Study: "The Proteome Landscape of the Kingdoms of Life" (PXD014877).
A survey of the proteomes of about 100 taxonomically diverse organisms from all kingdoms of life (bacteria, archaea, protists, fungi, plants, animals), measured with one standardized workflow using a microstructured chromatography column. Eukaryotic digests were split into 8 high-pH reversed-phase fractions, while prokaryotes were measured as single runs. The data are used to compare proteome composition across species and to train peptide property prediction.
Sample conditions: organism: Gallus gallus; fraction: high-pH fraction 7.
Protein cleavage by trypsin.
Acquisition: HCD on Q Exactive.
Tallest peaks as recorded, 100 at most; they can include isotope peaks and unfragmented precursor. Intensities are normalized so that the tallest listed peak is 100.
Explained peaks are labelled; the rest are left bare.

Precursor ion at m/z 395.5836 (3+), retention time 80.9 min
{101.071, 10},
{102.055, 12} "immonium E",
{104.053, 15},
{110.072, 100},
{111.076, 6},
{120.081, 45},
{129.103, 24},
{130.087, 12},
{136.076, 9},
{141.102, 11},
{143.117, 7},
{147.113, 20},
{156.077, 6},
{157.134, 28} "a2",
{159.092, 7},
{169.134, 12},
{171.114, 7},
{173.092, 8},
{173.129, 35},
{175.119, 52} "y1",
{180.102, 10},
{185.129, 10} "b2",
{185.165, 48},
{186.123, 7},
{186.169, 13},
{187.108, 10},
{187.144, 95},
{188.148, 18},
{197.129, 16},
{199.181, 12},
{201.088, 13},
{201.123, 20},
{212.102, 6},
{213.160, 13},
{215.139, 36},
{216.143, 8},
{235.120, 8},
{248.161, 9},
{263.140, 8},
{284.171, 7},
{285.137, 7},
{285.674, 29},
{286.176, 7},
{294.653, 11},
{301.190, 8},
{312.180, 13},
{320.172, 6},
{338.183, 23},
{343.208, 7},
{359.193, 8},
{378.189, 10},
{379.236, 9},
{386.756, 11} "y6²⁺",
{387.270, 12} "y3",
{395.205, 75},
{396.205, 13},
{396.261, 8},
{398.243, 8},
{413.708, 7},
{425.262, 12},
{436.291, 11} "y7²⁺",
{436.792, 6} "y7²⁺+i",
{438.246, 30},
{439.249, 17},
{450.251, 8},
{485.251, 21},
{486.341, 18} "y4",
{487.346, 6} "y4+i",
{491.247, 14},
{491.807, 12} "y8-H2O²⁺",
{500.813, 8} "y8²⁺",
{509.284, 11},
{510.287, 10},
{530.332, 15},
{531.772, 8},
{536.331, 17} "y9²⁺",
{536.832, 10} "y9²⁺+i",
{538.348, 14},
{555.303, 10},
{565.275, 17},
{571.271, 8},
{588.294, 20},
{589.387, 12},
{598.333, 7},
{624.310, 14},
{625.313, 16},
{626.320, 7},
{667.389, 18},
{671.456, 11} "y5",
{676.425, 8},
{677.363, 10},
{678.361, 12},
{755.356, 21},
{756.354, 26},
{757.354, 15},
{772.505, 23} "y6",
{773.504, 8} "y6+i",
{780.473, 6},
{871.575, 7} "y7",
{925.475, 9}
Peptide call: LAEVTK(+57.02)VIVR
Confidence: 0.90
Calculated mass: 1183.7289 Da
Error: +0.1 ppm
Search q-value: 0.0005
Order taken from the database: I8-V9